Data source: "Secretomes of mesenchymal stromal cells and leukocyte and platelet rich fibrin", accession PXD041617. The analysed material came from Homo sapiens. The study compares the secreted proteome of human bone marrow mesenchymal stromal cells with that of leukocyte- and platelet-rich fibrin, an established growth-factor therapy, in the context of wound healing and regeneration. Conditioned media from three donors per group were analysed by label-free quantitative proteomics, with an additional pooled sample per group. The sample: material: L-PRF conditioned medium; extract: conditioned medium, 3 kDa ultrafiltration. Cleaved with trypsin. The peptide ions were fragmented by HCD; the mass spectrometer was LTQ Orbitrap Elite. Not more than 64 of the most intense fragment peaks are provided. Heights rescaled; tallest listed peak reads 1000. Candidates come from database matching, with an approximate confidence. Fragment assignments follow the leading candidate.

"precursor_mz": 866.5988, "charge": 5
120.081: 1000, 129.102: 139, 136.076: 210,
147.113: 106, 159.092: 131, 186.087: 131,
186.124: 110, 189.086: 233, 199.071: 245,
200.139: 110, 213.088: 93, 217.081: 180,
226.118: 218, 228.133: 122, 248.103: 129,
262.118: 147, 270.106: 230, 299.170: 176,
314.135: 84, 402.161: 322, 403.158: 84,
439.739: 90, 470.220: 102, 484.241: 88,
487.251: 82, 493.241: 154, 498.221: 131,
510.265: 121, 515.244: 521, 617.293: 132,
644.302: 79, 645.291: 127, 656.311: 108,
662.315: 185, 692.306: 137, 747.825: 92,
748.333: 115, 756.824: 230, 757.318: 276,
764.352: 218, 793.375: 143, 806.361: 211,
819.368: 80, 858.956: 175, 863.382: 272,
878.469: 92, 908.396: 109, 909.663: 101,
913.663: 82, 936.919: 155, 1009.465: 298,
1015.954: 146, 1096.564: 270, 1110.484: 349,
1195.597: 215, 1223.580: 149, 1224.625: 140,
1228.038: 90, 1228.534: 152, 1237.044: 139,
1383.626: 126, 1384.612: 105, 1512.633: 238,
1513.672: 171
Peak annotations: 147.113 -> y1, 493.241 -> y5, 656.311 -> y6, 793.375 -> y7, 908.396 -> y8, 1110.484 -> y10, 1223.580 -> y11, 1383.626 -> y12, 692.306 -> y12 2+, 1512.633 -> y13, 756.824 -> y13 2+, 806.361 -> y14 2+, 863.382 -> y15 2+, 936.919 -> y16 2+, 1015.954 -> y18 2+, 1237.044 -> y22 2+, 217.081 -> b2, 402.161 -> b4, 515.244 -> b5, 662.315 -> b6, 129.102 -> y1-H2O, 747.825 -> y13-H2O 2+, 1228.038 -> y22-H2O 2+, 1228.534 -> y22-NH3 2+, 199.071 -> b2-H2O, 270.106 -> b3-H2O, 498.221 -> b5-NH3, 644.302 -> b6-H2O, 645.291 -> b6-NH3, 189.086 -> a2, 487.251 -> a5, 186.087 -> int AN, 200.139 -> int NL-CO, 213.088 -> int PD, 226.118 -> int PQ, 228.133 -> int NL, 262.118 -> int FN, 299.170 -> int ANL, 314.135 -> int PDT, 120.081 -> F immonium, 136.076 -> Y immonium, 159.092 -> W immonium, 748.333 -> y13-H2O 2+ isotope
Likeliest peptide: DTANLFPQTSLTLHMWPDTEGTFNVEC(cam)LTTDHYTGGMK
Assignment confidence: 0.90
Mods: carbamidomethylation on C27 | Calculated monoisotopic mass: 4327.9500 Da | Error: +1.7 ppm | Matched intensity: 73% | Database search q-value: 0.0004 | From protein: Ceruloplasmin (CP, P00450) | Location: 673-710 | Organism: Homo sapiens | Measured neutral mass: 4327.958 Da | Order not fixed by the main ion series: D1-T2, A3-N4, P7-W16, P17-E20, G21-T22, T34-M37